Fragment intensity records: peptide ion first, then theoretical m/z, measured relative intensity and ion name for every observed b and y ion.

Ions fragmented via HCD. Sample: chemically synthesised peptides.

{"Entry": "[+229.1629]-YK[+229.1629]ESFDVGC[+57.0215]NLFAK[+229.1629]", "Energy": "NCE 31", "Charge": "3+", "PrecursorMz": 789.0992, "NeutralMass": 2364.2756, "msms": [[376.276,220,"y1"],[440.271,70,"b3++"],[447.313,300,"y2"],[557.321,40,"b5++"],[594.381,529,"y3"],[614.834,999,"b6++"],[664.369,310,"b7++"],[692.879,130,"b8++"],[707.465,140,"y4"],[772.895,260,"b9++"],[821.508,130,"y5"],[829.916,619,"b10++"],[886.458,420,"b11++"],[959.992,180,"b12++"],[981.539,40,"y6"],[987.032,30,"y13++"],[995.511,80,"b13++"],[1038.560,170,"y7"],[1137.629,180,"y8"],[1228.661,70,"b6"]]}

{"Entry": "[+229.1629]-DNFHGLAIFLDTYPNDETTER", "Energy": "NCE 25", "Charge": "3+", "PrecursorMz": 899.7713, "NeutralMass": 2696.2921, "msms": [[175.119,40,"y1"],[372.187,40,"b4++"],[400.698,150,"b5++"],[457.240,260,"b6++"],[481.215,140,"y8++"],[492.759,999,"b7++"],[506.257,30,"y4"],[549.301,709,"b8++"],[562.746,50,"y9++"],[606.308,30,"b3"],[622.835,589,"b9++"],[635.299,60,"y5"],[679.377,290,"b10++"],[736.890,519,"b11++"],[743.367,70,"b4"],[750.326,20,"y6"],[787.414,350,"b12++"],[864.369,40,"y7"],[868.946,150,"b13++"],[913.473,40,"b6"],[961.422,989,"y8"],[984.510,60,"b7"],[1032.007,10,"b16++"],[1096.529,20,"b17++"],[1097.594,90,"b8"],[1124.485,200,"y9"],[1225.533,220,"y10"],[1244.662,30,"b9"],[1262.098,10,"b20++"],[1340.560,320,"y11"],[1357.747,10,"b10"],[1453.644,180,"y12"],[1472.774,10,"b11"],[1573.821,10,"b12"],[1600.713,150,"y13"],[1713.797,30,"y14"],[1736.885,10,"b13"]]}

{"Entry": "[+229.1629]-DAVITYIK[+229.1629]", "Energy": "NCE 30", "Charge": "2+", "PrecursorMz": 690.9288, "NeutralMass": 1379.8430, "msms": [[345.197,589,"b1"],[376.276,869,"y1"],[416.234,519,"b2"],[489.360,430,"y2"],[515.303,999,"b3"],[628.387,759,"b4"],[652.423,420,"y3"],[729.434,350,"b5"],[753.471,889,"y4"],[866.555,789,"y5"],[892.498,310,"b6"],[965.623,240,"y6"],[1005.582,290,"b7"],[1036.660,330,"y7"]]}

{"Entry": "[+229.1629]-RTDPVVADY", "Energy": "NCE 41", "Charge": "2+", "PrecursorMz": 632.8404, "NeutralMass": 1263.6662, "msms": [[182.081,256,"y1"],[297.108,186,"y2"],[350.203,302,"b4++"],[399.737,372,"b5++"],[449.271,186,"b6++"],[484.790,46,"b7++"],[487.319,46,"b2"],[542.303,93,"b8++"],[602.346,999,"b3"],[699.399,93,"b4"],[798.467,256,"b5"],[897.536,70,"b6"],[1083.600,23,"b8"]]}

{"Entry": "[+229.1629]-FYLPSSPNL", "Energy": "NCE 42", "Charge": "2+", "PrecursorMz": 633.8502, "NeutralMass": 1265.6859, "msms": [[132.102,20,"y1"],[246.145,140,"y2"],[343.198,190,"y3"],[377.239,470,"b1"],[430.230,10,"y4"],[540.302,999,"b2"],[653.386,859,"b3"],[750.439,30,"b4"],[837.471,110,"b5"],[924.503,50,"b6"]]}

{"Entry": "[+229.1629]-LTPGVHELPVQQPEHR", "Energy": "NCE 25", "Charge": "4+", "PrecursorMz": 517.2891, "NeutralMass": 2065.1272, "msms": [[156.593,20,"y2++"],[175.119,50,"y1"],[269.640,220,"y4++"],[312.178,90,"y2"],[397.699,20,"y6++"],[417.755,60,"b6++"],[441.220,40,"y3"],[444.302,20,"b2"],[457.237,40,"y11+++"],[482.277,220,"b7++"],[495.759,70,"y8++"],[538.273,879,"y4"],[538.819,999,"b8++"],[552.301,30,"y9++"],[587.345,170,"b9++"],[598.376,20,"b4"],[616.823,30,"y10++"],[636.879,769,"b10++"],[666.332,290,"y5"],[685.352,30,"y11++"],[697.445,70,"b5"],[700.909,360,"b11++"],[764.938,100,"b12++"],[794.390,50,"y6"],[963.546,20,"b7"],[1076.630,50,"b8"]]}

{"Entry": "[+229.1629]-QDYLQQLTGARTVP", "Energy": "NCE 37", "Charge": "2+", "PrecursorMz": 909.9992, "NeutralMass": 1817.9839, "msms": [[358.229,370,"b1"],[473.256,999,"b2"],[543.325,30,"y5"],[600.346,160,"y6"],[636.319,460,"b3"],[701.394,170,"y7"],[749.403,380,"b4"],[814.478,140,"y8"],[877.462,330,"b5"],[942.537,160,"y9"],[1005.520,280,"b6"],[1070.595,190,"y10"],[1118.604,130,"b7"],[1183.679,140,"y11"],[1219.652,50,"b8"],[1346.743,280,"y12"],[1461.770,110,"y13"]]}

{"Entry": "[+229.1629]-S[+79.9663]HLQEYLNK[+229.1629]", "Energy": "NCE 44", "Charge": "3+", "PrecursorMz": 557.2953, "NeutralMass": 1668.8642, "msms": [[267.617,260,"b2++"],[324.159,90,"b3++"],[376.276,679,"y1"],[388.189,370,"b4++"],[397.169,160,"b1"],[452.710,130,"b5++"],[490.319,999,"y2"],[534.227,180,"b2"],[603.403,480,"y3"],[647.312,270,"b3"],[766.466,130,"y4"],[895.509,80,"y5"]]}

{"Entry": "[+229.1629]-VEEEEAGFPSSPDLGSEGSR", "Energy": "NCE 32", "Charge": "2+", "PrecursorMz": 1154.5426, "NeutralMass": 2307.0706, "msms": [[175.119,90,"y1"],[262.151,30,"y2"],[319.172,290,"y3"],[329.239,310,"b1"],[448.215,40,"y4"],[458.281,280,"b2"],[535.247,40,"y5"],[587.324,220,"b3"],[592.269,130,"y6"],[705.353,999,"y7"],[716.366,280,"b4"],[820.380,30,"y8"],[845.409,390,"b5"],[916.446,330,"b6"],[917.432,270,"y9"],[973.468,370,"b7"],[1004.464,80,"y10"],[1091.496,60,"y11"],[1120.536,679,"b8"],[1188.549,589,"y12"],[1217.589,20,"b9"],[1304.621,40,"b10"],[1335.618,50,"y13"],[1391.653,60,"b11"],[1392.639,120,"y14"],[1463.676,90,"y15"],[1592.719,30,"y16"],[1603.733,80,"b13"],[1716.817,10,"b14"],[1721.761,20,"y17"],[1850.804,10,"y18"],[1979.846,10,"y19"]]}